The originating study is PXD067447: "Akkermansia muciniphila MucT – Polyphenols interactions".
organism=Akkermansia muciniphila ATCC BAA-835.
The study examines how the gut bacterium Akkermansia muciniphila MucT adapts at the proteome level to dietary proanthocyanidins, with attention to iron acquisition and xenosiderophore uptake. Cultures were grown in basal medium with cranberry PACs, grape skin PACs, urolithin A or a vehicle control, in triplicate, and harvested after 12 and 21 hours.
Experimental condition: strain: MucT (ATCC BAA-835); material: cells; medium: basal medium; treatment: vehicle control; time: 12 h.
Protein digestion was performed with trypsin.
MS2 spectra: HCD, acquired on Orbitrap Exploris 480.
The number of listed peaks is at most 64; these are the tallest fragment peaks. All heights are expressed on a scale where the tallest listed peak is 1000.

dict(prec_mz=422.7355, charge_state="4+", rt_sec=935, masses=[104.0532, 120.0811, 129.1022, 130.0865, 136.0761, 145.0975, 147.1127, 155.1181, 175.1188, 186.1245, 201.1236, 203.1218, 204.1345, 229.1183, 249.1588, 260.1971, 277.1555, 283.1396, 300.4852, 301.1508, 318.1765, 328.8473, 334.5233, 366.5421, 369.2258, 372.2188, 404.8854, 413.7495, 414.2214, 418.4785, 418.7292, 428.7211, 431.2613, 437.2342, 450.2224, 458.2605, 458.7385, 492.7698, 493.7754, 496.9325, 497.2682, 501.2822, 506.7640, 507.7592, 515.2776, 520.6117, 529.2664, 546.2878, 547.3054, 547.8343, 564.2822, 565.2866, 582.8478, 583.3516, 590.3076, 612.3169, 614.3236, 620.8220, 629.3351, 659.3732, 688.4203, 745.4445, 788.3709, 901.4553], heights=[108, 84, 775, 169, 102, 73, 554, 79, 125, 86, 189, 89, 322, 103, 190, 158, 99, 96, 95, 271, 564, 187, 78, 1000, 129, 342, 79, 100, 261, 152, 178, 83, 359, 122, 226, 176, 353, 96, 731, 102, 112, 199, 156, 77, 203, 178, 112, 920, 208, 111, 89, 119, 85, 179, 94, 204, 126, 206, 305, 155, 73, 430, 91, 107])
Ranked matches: {"KAGMERKDLLDINGK": "near certain, 99%"}
Modified residues: none
Calculated monoisotopic mass: 1686.9087 Da
Mass error: +2.5 ppm
Share of listed intensity explained: 51%
Bonds covered: 9 of 14
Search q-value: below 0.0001
From protein: Malate dehydrogenase (mdh, B2UKY5)
Residues the ladder does not order: G3-D8
Explained peaks:
| m/z | ion |
|---|---|
| 104.05 | imm. M |
| 120.08 | b3-H2O++ |
| 129.10 | y1-H2O |
| 130.09 | y1-NH3 |
| 147.11 | y1 |
| 186.12 | y2-H2O |
| 201.12 | internal-DL-CO |
| 204.13 | y2 |
| 229.12 | internal-DL |
| 301.15 | y3-NH3 |
| 318.18 | y3 |
| 418.48 | prec-NH3++++ |
| 418.73 | prec-NH3++++ isotope |
| 431.26 | y4 |
| 450.22 | b8-NH3++ |
| 458.74 | b8++ |
| 496.93 | y13+++ |
| 497.27 | y13+++ isotope |
| 506.76 | b9-NH3++ |
| 515.28 | b9++ |
| 520.61 | y14+++ |
| 529.27 | y5-NH3 |
| 546.29 | y5 |
| 620.82 | b11-NH3++ |
| 629.34 | b11++ |
| 659.37 | y6 |